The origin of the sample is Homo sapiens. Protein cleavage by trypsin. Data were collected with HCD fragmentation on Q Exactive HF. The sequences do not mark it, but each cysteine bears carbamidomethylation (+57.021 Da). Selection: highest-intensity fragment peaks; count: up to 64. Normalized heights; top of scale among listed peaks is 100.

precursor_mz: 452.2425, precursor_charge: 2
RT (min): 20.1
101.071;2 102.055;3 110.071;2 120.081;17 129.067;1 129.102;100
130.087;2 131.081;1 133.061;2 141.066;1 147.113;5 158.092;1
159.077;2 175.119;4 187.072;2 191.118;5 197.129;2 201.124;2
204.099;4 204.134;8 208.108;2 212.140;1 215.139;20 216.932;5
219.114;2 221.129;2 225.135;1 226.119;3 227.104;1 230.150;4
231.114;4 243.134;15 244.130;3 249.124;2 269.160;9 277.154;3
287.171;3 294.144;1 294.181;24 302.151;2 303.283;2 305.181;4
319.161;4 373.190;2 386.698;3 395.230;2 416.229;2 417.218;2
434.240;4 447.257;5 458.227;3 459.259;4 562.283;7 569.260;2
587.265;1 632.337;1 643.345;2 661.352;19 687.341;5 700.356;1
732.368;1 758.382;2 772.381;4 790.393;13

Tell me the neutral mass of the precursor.
Taking the proton mass 1.00728 off the m/z and then multiplying by 2 gives 902.470 Da.

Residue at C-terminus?
Lysine, symbol K.

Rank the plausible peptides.
IEVDKN(deam)GK [99%]

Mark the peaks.
147.11: y1, 204.13: y2, 319.16: y3, 447.26: y4, 562.28: y5, 661.35: y6, 790.39: y7, 243.13: b2, 700.36: b6, 129.10: y1-18, 130.09: y1-17, 643.35: y6-18, 772.38: y7-18, 386.70: y7-18^2, 215.14: a2, 458.23: int. VDKN(deam), 102.06: E immonium

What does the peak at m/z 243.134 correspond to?
The identity of the m/z 243.134 peak is b2: the first 2 residues (IE), charge 1+.

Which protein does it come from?
Versican core protein (VCAN, P13611), residues 69 to 76.

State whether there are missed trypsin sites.
The peptide has 1, after K5.